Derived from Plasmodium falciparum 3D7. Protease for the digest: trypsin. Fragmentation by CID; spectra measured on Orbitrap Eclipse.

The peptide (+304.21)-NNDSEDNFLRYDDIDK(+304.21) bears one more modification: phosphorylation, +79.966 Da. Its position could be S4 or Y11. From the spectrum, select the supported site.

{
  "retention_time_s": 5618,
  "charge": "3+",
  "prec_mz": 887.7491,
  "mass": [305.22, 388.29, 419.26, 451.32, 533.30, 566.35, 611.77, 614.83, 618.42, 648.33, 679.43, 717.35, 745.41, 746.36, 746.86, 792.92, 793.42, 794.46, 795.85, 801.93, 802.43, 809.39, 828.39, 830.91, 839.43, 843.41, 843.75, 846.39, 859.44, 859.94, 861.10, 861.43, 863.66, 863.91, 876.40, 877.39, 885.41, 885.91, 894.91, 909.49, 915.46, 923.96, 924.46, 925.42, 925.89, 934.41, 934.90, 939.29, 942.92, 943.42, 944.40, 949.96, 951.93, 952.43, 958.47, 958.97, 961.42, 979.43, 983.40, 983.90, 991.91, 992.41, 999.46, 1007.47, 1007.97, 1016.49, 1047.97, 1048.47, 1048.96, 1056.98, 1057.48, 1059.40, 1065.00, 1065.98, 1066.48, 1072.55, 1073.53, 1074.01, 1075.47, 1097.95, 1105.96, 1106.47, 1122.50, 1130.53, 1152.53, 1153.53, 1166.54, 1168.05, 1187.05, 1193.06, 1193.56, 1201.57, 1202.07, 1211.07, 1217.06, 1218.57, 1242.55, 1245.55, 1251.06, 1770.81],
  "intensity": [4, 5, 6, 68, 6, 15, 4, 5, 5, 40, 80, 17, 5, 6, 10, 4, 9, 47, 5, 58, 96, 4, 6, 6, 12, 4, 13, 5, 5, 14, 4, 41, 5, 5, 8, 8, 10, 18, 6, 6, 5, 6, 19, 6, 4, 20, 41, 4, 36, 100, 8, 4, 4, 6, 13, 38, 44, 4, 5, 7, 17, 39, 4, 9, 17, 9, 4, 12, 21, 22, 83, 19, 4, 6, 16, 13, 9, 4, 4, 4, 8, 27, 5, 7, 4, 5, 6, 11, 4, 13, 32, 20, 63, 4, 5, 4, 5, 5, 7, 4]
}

Site: S4. Peptide: (+304.21)-NNDS(+79.97)EDNFLRYDDIDK(+304.21). The ions y10^2+ at 801.93, b6 at 1059.40 and y6 at 1072.55 fit S4 and not Y11.

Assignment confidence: near certain, 99%
Ion assignments:
305.22	cleaved tag
419.26	b1
451.32	y1
533.30	b2
566.35	y2
614.83	y7^2+
648.33	b3
679.43	y3
717.35	b4-98
746.36	b10-98^2+
746.86	b10-98^2+ isotope
792.92	y10-18^2+
794.46	y4
801.93	y10^2+
802.43	y10^2+ isotope
846.39	b5-98
859.44	y11^2+
885.41	b12-98^2+
885.91	b12-98^2+ isotope
909.49	y5
923.96	y12^2+
934.41	b12^2+
934.90	b12^2+ isotope
942.92	b13-98^2+
958.47	y13-98^2+
961.42	b6-98
983.40	b13-17^2+
983.90	b13-17^2+ isotope
991.91	b13^2+
992.41	b13^2+ isotope
999.46	b14-98^2+
1007.47	y13^2+
1007.97	y13^2+ isotope
1056.98	b15-98^2+
1059.40	b6
1072.55	y6
1075.47	b7-98
1105.96	b15^2+